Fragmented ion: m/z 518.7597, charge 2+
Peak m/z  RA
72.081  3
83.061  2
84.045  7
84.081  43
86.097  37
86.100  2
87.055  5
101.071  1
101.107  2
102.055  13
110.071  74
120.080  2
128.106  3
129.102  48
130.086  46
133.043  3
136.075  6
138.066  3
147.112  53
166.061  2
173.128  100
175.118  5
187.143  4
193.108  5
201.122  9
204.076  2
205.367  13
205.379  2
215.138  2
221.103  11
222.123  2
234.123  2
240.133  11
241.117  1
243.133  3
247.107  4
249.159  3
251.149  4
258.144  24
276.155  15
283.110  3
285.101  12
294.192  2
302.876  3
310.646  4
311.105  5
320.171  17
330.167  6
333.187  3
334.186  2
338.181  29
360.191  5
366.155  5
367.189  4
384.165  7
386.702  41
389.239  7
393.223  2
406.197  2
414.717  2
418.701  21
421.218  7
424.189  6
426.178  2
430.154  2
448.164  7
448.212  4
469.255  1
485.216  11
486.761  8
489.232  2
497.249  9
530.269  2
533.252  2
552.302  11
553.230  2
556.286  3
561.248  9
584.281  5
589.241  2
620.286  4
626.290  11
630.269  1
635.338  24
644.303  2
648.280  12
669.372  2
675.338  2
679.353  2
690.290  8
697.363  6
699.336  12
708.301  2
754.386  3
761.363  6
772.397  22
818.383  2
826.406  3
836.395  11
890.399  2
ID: SLHM(ox)YLEK [99%]
Mods: oxidation on M4
Chemical formula: C46H73N11O14S
Monoisotopic mass: 1035.5059 Da
Mass error: -1.0 ppm
Backbone bonds with an ion: 6 of 7
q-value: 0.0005
Source protein: Enoyl-CoA delta isomerase 1, mitochondrial (Eci1, P42125)
Position in protein: 276-283
Organism: Mus musculus
Order taken from the database: S1-L2
Fragment matches:
mz,ion
147.112,y1
276.155,y2
389.239,y3
552.302,y4
699.336,y5
836.395,y6
418.701,y6++
201.122,b2
338.181,b3
485.216,b4
648.280,b5
761.363,b6
890.399,b7
129.102,y1-H2O
130.086,y1-NH3
258.144,y2-H2O
635.338,y5-CH4SO
772.397,y6-CH4SO
818.383,y6-H2O
386.702,y6-CH4SO++
320.171,b3-H2O
421.218,b4-CH4SO
584.281,b5-CH4SO
630.269,b5-H2O
697.363,b6-CH4SO
826.406,b7-CH4SO
173.128,a2
620.286,a5
486.761,precursor-CH4SO++
215.138,int(LE-CO)
243.133,int(LE)
251.149,int(LH)
283.110,int(M(ox)Y-CO)
285.101,int(HM(ox))
311.105,int(M(ox)Y)
406.197,int(YLE)
424.189,int(M(ox)YL)
448.164,int(HM(ox)Y)
553.230,int(M(ox)YLE)
561.248,int(LHM(ox)Y)
84.045,immonium E-H2O
84.081,immonium K-NH3
86.097,immonium L/I
101.107,immonium K
102.055,immonium E
110.071,immonium H
136.075,immonium Y

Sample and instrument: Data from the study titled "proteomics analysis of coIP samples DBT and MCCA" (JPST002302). Sampled organism(s): Mus musculus. Experimental condition: genotype: wild type; treatment: IgG control pull-down. The peptides come from proteins digested with trypsin. Spectra from Q Exactive, fragmentation method HCD.